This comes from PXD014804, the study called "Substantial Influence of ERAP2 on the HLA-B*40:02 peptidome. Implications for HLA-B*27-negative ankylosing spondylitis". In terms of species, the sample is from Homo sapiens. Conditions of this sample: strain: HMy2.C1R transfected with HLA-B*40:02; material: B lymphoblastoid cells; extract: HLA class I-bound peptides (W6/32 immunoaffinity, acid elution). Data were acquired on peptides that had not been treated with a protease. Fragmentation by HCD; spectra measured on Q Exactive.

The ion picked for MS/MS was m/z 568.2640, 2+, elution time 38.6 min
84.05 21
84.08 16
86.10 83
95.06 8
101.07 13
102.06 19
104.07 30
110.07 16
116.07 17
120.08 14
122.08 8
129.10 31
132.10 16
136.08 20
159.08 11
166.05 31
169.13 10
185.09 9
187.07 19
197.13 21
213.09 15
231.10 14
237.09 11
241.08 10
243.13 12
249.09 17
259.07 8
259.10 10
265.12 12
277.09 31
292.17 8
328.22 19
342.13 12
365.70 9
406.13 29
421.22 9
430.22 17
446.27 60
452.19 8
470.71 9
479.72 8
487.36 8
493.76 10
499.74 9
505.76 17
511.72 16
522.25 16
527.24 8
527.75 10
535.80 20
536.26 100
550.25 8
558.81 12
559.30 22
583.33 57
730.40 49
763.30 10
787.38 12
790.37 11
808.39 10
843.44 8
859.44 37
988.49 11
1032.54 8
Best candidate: M(+15.99)EEFHGRTL
Certainty: confident, 99%
Modifications: oxidation on M1; Molecular formula: C48H74N14O16S; Precursor mass error: +0.6 ppm; Share of listed intensity explained: 53%; Cleavages seen: 7 of 8; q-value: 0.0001; Taxon: Homo sapiens; Observed mass: 1134.513 Da; Residues the ladder does not order: G6-R7
Peaks accounted for:
- immonium E-H2O, 84.05
- immonium L/I, 86.10
- immonium E, 102.06
- immonium H, 110.07
- immonium F, 120.08
- y(1), 132.10
- b(2)-CH4SO, 213.09
- a(2), 249.09
- b(2)-H2O, 259.07
- b(2), 277.09
- y(5)^2, 292.17
- b(3)-CH4SO, 342.13
- y(6)^2, 365.70
- b(3), 406.13
- y(7)-H2O^2, 421.22
- y(7)^2, 430.22
- y(4), 446.27
- b(7)^2, 452.19
- p-CH4SO^2, 536.26
- y(5), 583.33
- y(6), 730.40
- y(7), 859.44
- y(8), 988.49